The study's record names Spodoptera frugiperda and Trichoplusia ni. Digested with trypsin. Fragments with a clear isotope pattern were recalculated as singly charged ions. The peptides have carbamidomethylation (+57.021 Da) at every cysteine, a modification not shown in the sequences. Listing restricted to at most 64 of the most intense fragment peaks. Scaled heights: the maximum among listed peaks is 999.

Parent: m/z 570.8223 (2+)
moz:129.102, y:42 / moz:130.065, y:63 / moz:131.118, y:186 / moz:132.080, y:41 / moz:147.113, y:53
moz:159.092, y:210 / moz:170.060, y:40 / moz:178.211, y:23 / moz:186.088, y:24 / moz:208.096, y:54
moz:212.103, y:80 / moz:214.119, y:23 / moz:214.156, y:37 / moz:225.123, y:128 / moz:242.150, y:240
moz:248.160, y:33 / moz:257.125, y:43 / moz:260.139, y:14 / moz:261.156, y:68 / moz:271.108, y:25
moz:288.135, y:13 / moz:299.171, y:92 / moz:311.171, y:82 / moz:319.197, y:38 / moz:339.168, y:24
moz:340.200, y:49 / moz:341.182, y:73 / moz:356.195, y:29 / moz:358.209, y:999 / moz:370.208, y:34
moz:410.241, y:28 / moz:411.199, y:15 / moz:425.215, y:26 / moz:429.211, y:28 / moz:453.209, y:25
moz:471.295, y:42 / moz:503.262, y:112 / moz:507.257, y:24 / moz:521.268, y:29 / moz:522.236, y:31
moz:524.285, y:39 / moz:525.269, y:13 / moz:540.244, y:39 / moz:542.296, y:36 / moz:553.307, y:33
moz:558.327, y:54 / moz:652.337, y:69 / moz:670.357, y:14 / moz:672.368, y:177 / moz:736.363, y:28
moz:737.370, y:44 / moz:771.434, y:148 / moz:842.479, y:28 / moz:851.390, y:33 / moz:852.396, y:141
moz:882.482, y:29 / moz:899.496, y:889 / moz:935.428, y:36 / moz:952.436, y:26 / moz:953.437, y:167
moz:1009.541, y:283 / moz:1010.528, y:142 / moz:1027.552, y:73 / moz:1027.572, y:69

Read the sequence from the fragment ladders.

For the precursor at m/z 570.8223 in charge state 2+, the neutral mass is 1139.630 Da.

Start at 19.018 (water plus a proton) and follow the y series from the C-terminus:
y1 147.113: +128.095 = K
y2 261.156: +114.043 = N
y3 358.209: +97.053 = P
y4 471.295: +113.086 = L/I
y5 558.327: +87.032 = S
y6 672.368: +114.041 = N
y7 771.434: +99.066 = V
y8 842.479: +71.045 = A
y9 899.496: +57.017 = G
y10 1027.552: +128.056 = Q
From the last y ion up to MH+: 113.09 = L/I

b fragments, read from the N-terminus, starting with one proton (1.007):
b2 242.150: +241.143 = a gap (could be L/I + Q, in either order)
b3 299.171: +57.021 = G
b4 370.208: +71.037 = A
b 670.357: +300.149 = a stretch that the mass alone does not identify

The assignment is IQGAVNSIPNK, and calculation gives its mass as 1139.630 Da. These steps cannot tell L from I.

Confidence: high, 99%
Peak labels: 129.102 y1-H2O, 147.113 y1, 186.088 int QG, 212.103 int PN, 214.119 int VN, 214.156 a2, 225.123 b2-NH3, 242.150 b2, 257.125 int QGA, 261.156 y2, 299.171 b3, 340.200 y3-H2O, 341.182 y3-NH3, 356.195 int QGAV, 358.209 y3, 370.208 b4, 471.295 y4, 558.327 y5, 652.337 b7-H2O, 670.357 b7, 672.368 y6, 771.434 y7, 842.479 y8, 899.496 y9, 1009.541 y10-H2O, 1010.528 y10-NH3, 1027.552 y10